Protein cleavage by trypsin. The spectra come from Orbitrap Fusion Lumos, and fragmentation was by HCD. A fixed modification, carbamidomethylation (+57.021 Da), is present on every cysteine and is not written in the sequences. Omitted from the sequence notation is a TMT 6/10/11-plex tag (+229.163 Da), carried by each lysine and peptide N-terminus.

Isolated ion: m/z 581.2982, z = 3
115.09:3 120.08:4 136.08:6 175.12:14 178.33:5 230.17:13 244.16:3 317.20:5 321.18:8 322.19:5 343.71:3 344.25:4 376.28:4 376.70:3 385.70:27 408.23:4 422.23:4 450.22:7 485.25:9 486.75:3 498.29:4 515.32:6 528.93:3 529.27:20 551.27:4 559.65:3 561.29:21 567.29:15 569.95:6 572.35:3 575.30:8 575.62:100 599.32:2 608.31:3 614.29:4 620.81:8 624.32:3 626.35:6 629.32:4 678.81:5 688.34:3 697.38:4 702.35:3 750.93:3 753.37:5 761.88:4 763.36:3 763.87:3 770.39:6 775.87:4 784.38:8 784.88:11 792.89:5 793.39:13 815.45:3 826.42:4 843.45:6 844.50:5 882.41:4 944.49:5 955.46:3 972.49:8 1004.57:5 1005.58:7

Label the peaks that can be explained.
y1 +R at 175.12, y2 +F at 322.19, y3 +Y at 485.25, y4^2 +R at 321.18, y5 +E at 770.39, y5^2 at 385.70, y6^2 +E at 450.22, y9^2 +QAE at 614.29, y10^2 +E at 678.81, b2 +RE at 515.32, b5 +QAE at 843.45, b5^2 at 422.23, b6 +E at 972.49, b6^2 at 486.75, b7^2 +E at 551.27, b8^2 +R at 629.32, y4-NH3 at 624.32, y5-NH3 at 753.37, y5-H2O^2 at 376.70, y6-NH3 at 882.41, b2-NH3 at 498.29, b3-NH3 at 626.35, b4-NH3 at 697.38, b5-NH3 at 826.42, b6-NH3 at 955.46, b8-NH3^2 at 620.81, b9-NH3^2 at 702.35, b10-NH3^2 at 775.87, a5 at 815.45, precursor-H2O^3 at 575.30, precursor-NH3^3 at 575.62, imm(F) at 120.08, imm(Y) at 136.08, intact tag at 230.17

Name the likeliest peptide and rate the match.
REQAEEERYFR - very strong, 99%

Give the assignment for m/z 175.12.
The signal at m/z 175.12 is annotated y1: the last residue (R), charge 1+.

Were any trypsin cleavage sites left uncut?
Count: 2. Location: after R1 and R8.